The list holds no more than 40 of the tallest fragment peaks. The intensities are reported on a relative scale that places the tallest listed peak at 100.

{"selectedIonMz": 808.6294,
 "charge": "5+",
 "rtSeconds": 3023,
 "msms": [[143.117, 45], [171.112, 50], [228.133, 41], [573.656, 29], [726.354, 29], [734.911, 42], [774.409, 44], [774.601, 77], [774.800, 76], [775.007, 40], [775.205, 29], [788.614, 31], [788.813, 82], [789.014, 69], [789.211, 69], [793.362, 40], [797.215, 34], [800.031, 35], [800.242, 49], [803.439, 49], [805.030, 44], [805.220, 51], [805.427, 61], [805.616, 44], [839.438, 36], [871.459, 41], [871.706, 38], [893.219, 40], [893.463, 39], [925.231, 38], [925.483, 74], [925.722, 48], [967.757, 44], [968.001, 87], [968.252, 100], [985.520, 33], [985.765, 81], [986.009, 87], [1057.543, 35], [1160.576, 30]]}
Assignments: 788.813 y35⁵⁺ M+1; 925.483 y24³⁺; 789.014 y35⁵⁺ M+2; 789.211 y35⁵⁺ M+3; 171.112 b2; 803.439 y14²⁺; 143.117 a2; 734.911 y13²⁺; 228.133 b3; 788.614 y35⁵⁺; 1160.576 b21²⁺; 573.656 y15³⁺
Matches:
#1 VAGIESHSELQISRQQNELAELHANLARALQQVQEK as its M+1 isotope - weak

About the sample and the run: This sample is of Homo sapiens origin. The protease used was trypsin. Fragmented by HCD.